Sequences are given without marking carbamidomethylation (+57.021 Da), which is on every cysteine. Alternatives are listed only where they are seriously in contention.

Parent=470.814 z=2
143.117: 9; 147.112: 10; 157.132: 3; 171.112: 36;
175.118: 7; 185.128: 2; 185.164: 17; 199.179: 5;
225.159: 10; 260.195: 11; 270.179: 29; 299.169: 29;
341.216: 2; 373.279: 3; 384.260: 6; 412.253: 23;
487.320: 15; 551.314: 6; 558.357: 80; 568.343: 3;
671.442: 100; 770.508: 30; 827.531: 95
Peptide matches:
1. LGVIANLLK | 0.99
Elemental formula: C44H81N11O11
Theoretical neutral mass: 939.6117 Da
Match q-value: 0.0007
Order not fixed by the main ion series: none
Annotated peaks: 143.117 a2+, 147.112 y1+, 157.132 internal-IA-CO, 171.112 b2+, 185.128 internal-IA, 260.195 y2+, 270.179 b3+, 299.169 internal-IAN, 341.216 internal-NLL, 373.279 y3+, 412.253 internal-IANL, 487.320 y4+, 551.314 b6-NH3+, 558.357 y5+, 568.343 b6+, 671.442 y6+, 770.508 y7+, 827.531 y8+

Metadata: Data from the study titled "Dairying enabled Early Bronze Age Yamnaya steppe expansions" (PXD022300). Conditions of this sample: organism: Homo sapiens; material: dental calculus (ancient). The protease here was trypsin. The peptides were measured on Q Exactive HF.